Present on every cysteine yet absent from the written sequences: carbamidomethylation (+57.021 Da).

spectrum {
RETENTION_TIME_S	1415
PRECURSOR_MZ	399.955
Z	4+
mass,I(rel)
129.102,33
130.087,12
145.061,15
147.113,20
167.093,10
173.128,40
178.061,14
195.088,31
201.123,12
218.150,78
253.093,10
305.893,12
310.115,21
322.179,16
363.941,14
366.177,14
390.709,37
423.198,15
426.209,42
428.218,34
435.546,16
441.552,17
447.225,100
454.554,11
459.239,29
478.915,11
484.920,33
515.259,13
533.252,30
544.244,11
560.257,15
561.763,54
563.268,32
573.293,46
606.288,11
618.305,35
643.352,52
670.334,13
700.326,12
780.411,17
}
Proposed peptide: GSLGHDIHHPRGDAK, probability 99%
Elemental formula: C67H105N25O21
Measured neutral mass: 1595.791 Da
Termini: one end was not made by the enzyme
Peak identities: y1 = 147.11; y2 = 218.15; y3++ = 167.09; y6 = 643.35; y6++ = 322.18; y7 = 780.41; y7++ = 390.71; y8++ = 459.24; y10++ = 573.29; y11+++ = 428.22; y12++ = 670.33; y12+++ = 447.23; y13+++ = 484.92; y13++++ = 363.94; b2 = 145.06; y1-H2O = 129.10; y1-NH3 = 130.09; y2-NH3 = 201.12; internal-GH = 195.09; internal-HD = 253.09; internal-GHD = 310.12; internal-HDI = 366.18; internal-LGHD = 423.20; internal-PRGD = 426.21

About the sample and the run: Proteins were proteolysed with trypsin. Acquired on Q Exactive HF.